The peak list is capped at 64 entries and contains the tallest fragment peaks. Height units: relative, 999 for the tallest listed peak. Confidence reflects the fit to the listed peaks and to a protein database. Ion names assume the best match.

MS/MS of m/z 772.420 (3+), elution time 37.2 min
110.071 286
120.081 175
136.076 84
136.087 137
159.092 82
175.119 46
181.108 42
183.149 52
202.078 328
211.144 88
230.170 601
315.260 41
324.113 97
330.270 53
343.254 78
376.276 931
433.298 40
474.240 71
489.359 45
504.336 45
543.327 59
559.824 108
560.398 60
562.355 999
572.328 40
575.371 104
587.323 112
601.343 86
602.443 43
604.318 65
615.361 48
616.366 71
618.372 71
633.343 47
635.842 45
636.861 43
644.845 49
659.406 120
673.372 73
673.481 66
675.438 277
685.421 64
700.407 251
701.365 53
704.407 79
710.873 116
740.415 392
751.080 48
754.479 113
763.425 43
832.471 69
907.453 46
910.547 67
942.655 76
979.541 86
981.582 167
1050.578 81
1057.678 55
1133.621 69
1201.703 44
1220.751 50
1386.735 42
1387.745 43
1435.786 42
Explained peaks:
| m/z | ion |
|---|---|
| 376.276 | y1 +K[TMT6plex] |
| 504.336 | y2 +Q |
| 575.371 | y3 +A |
| 832.471 | y5 +QE |
| 979.541 | y6 +F |
| 1050.578 | y7 +A |
| 474.240 | b2 +[TMT6plex]-ED |
| 587.323 | b3 +I |
| 700.407 | b4 +I |
| 910.547 | b6 +PI |
| 981.582 | b7 +A |
| 559.824 | b8(2+) +H |
| 633.343 | b9(2+) +M[Oxidation] |
| 1133.621 | y8-CH4SO |
| 110.071 | Imm-H |
| 120.081 | Imm-F |
| 230.170 | whole tag |
Interpretation: [TMT6plex]-EDIIPIAHM[Oxidation]AFQEAQK[TMT6plex]
Certainty: 0.99
Could also be: none
PTMs: a TMT 6/10/11-plex tag on the N-terminus, oxidation on M9 and a TMT 6/10/11-plex tag on K16; Theoretical neutral mass: 2314.2397 Da; Explained intensity: 41%; Cleavages seen: 12 of 15; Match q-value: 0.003; From protein: 3-isopropylmalate dehydrogenase (leuB, A0A411DMT0); Residues: 167-182; Observed mass: 2314.238 Da; Residues whose order the peaks leave open: E1-D2, P5-I6, Q12-E13

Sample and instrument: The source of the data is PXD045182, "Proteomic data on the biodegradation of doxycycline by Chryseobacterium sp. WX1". The origin of the sample is Chryseobacterium sp. P567. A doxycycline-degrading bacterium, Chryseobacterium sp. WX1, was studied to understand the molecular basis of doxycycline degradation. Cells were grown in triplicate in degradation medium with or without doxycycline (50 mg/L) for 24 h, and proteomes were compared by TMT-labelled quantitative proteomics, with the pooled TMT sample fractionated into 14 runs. Recorded for this sample: strain: WX1; material: cells; time: 24 h; medium: doxycycline degradation medium. The proteins underwent trypsin digestion. Spectra were recorded on Orbitrap Exploris 480 using HCD fragmentation.